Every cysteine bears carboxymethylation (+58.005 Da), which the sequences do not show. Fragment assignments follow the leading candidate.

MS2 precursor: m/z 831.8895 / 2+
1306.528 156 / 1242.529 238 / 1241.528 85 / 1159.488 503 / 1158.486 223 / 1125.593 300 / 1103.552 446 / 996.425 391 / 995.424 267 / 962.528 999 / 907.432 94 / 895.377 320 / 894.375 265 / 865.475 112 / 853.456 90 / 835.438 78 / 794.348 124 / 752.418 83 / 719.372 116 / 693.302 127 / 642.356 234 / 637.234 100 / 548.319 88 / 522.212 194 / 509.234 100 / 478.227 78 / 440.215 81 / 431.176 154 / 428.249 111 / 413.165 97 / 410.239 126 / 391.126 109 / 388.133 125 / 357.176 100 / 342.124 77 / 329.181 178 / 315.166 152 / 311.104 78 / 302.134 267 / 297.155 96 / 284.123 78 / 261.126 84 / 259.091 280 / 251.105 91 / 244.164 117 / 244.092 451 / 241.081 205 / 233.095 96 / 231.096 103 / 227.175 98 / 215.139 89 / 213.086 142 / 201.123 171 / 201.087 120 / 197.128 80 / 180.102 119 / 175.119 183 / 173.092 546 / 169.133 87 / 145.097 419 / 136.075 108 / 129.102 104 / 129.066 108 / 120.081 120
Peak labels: 120.081 is immonium F, 145.097 is a2, 173.092 is b2, 233.095 is y2-H2O, 251.105 is y2, 284.123 is b3-H2O, 302.134 is b3, 388.133 is internal EEE, 413.165 is b4-H2O, 431.176 is b4, 548.319 is internal PVITH, 693.302 is y6, 794.348 is y7, 907.432 is y8, 1103.552 is y10
Best match: TAEEEPVITHGFTMT
Posterior probability: 0.99
Close rivals: none found
Elemental formula: C72H111N17O26S
Calculated mass: 1661.7607 Da
Mass error: +2.3 ppm
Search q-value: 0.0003
Precursor neutral mass: 1661.764 Da
Stretches of unproven order: T1-A2, P6-V7, H10-T13, M14-T15

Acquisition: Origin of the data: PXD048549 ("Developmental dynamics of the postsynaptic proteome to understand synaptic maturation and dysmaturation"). The study's record names Callithrix jacchus and Mus musculus. Sample details: health: normal; time: adult; extract: postsynaptic density fraction. Enzymatic digestion was performed using trypsin. Instrument = Q Exactive HF-X; fragmentation = HCD.